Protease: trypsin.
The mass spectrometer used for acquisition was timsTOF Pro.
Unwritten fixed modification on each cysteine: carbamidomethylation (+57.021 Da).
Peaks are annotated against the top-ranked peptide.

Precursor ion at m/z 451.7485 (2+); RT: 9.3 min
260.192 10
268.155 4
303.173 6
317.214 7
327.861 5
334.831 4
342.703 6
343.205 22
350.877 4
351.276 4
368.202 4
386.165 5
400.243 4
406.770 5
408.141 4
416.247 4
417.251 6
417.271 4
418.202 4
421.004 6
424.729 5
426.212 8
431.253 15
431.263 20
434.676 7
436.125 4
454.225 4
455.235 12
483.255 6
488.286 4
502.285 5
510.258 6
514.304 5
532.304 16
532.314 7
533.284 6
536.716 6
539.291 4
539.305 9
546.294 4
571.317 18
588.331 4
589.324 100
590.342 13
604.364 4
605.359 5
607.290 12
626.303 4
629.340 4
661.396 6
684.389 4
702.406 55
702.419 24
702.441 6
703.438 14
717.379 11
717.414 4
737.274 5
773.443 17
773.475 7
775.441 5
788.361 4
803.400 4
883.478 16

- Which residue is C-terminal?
  Lysine, symbol K.

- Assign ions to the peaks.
  - y2 +IK, 260.19
- y3 +G, 317.21
- y5 +GG, 431.25
- y6 +T, 532.30
- y7 +G, 589.32
- y8 +L, 702.41
- y9 +A, 773.44
- y7-H2O, 571.32
- y8-H2O, 684.39
- y8-H2O^2, 342.70
- b5-H2O, 454.23

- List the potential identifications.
  EALGTGGGIK - 0.99

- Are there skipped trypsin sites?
  Zero.